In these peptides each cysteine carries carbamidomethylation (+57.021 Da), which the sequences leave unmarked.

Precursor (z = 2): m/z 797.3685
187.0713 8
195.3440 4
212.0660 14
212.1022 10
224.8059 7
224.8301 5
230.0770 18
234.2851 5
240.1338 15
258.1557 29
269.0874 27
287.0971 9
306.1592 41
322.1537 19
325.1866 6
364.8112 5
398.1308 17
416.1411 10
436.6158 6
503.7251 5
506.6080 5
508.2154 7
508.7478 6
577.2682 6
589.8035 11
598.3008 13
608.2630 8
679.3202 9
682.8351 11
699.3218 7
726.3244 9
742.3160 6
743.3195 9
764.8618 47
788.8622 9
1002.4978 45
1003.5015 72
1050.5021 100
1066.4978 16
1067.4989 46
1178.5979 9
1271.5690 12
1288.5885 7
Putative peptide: NN[Deamidated]GEKPNITGFDMR
How sure: medium
Alternative assignments: N[Deamidated]NGEKPNITGFDMR (very low)
Measured neutral mass: 1592.722 Da
Labelled peaks (best match): 187.0713 internal GE, 212.0660 b2-H2O, 212.1022 internal PN, 230.0770 b2, 269.0874 b3-H2O, 287.0971 b3, 306.1592 y2, 325.1866 internal PNI, 398.1308 b4-H2O, 416.1411 b4, 589.8035 y10²⁺, 682.8351 y12²⁺, 726.3244 y6, 788.8622 precursor-NH3²⁺, 1050.5021 y9, 1178.5979 y10, 1288.5885 b12

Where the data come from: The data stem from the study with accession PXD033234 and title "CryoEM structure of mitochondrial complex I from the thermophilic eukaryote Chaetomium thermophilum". Organism: Thermochaetoides thermophila. Mitochondrial complex I was purified from the thermophilic fungus Chaetomium thermophilum for a cryo-EM structure study. A single proteomic run checks the protein composition of the purified complex. The proteins had been digested by trypsin. The fragmentation method was HCD, and the measurements were made on Orbitrap Fusion Lumos.